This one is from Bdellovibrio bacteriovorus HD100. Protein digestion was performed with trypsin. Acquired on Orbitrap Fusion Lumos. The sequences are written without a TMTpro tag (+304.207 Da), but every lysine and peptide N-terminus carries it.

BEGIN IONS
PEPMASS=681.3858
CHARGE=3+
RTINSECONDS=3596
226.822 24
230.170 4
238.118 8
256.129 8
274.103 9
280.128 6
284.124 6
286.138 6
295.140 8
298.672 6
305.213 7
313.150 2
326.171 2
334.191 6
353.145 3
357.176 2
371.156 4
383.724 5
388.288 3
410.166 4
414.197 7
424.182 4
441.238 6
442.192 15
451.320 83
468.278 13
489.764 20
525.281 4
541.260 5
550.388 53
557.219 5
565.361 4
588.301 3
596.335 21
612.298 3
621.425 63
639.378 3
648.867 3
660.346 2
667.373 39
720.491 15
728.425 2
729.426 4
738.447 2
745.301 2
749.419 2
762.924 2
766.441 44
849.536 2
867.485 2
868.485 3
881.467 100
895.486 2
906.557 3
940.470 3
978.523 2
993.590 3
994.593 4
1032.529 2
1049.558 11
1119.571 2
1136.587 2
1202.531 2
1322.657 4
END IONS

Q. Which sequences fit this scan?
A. YQAVDPASGEVAVK
Confidence: 99%

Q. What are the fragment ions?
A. 238.118 [int(PAS-H2O)], 256.129 [int(PAS)], 274.103 [int(SGE)], 284.124 [int(DPA)], 286.138 [int(AVD)], 305.213 [tag ion], 313.150 [int(PASG)], 357.176 [int(GEVA)], 371.156 [int(DPAS)], 414.197 [int(QAVD)], 442.192 [int(PASGE)], 451.320 [y1], 468.278 [b1], 541.260 [int(PASGEV)], 550.388 [y2], 596.335 [b2], 621.425 [y3], 639.378 [a3], 667.373 [b3], 720.491 [y4], 738.447 [a4], 749.419 [b4-NH3], 766.441 [b4], 849.536 [y5], 881.467 [b5], 906.557 [y6], 978.523 [b6], 993.590 [y7], 1032.529 [b7-NH3], 1049.558 [b7], 1119.571 [b8-NH3], 1136.587 [b8], 1322.657 [b10]

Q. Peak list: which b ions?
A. b1, b2, b3, b4, b5, b6, b7, b8 and b10.

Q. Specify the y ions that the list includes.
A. y1, y2, y3, y4, y5, y6 and y7.

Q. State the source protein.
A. D-ribose periplasmic binding protein (rbsB, Q6MLD7), residues 208 to 221.

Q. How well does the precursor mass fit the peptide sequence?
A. The theoretical value, m/z 681.3853, yields a relative error of +0.7 ppm.